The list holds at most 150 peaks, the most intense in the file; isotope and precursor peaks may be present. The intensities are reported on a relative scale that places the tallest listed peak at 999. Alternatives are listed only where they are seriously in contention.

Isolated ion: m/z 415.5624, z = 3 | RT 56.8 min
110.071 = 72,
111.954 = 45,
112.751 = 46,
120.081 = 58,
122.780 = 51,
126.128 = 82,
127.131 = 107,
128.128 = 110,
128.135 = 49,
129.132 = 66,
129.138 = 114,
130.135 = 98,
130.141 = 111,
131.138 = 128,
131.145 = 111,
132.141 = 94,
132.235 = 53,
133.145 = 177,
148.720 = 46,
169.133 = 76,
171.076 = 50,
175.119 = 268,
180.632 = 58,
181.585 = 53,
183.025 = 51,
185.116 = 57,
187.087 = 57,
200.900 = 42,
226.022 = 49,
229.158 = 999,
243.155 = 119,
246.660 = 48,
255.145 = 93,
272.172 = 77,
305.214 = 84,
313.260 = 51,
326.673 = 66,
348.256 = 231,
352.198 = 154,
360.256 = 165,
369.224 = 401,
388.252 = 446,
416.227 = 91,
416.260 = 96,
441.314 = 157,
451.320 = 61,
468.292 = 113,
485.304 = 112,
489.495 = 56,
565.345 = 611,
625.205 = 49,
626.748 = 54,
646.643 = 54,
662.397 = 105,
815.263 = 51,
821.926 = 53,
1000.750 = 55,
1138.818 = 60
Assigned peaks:
175.119	y1
272.172	y2
369.224	y3
185.116	y3^2
468.292	y4
565.345	y5
662.397	y6
255.145	y2-NH3
352.198	y3-NH3
485.304	b2-H3PO4
305.214	tag ion
126.128	reporter
127.131	reporter
128.128	reporter
128.135	reporter
129.132	reporter
129.138	reporter
130.135	reporter
130.141	reporter
131.138	reporter
131.145	reporter
132.141	reporter
133.145	reporter
ID: (+304.21)-T(+79.97)PPPVPPR (confidence 99%)
Elemental formula: C48[13C]7H91N12[15N]2O16P | Calculated monoisotopic mass: 1243.6651 Da | Mass error: +0.2 ppm | Matched intensity: 47% | Backbone bonds with an ion: 6 of 7 | Stretches of unproven order: T1-P2

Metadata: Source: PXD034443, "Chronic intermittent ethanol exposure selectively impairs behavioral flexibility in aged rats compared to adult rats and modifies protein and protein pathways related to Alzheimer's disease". The sample analysed here came from Rattus norvegicus. Sample details: material: hippocampus; time: young adult (8 weeks old at start); extract: phosphopeptide enrichment; tmt mix: ethanol gavage and water gavage rats; fraction: 10. The digestion used trypsin. Run on Q Exactive HF.